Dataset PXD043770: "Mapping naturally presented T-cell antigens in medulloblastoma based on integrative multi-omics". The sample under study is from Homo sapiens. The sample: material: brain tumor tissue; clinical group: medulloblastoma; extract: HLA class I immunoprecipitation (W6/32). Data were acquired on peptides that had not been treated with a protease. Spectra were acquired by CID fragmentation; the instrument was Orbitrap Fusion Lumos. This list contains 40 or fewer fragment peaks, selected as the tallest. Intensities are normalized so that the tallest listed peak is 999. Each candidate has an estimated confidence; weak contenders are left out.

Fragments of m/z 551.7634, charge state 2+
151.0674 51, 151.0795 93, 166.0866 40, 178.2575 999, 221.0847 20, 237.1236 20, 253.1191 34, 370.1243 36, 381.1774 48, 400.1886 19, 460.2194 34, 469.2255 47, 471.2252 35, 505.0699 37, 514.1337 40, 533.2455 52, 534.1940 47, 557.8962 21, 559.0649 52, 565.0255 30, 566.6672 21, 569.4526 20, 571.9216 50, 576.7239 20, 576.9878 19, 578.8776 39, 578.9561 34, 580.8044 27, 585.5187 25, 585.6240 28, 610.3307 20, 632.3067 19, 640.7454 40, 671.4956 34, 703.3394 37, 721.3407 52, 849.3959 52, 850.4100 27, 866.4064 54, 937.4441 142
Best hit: EVANFAAYAF (90%)
Mass error: -0.8 ppm
Cleavages seen: 4 of 9
Organism: Homo sapiens
Annotation: 166.0866 is y1, 237.1236 is y2, 400.1886 is y3, 471.2252 is y4, 632.3067 is b6, 703.3394 is b7, 866.4064 is b8, 937.4441 is b9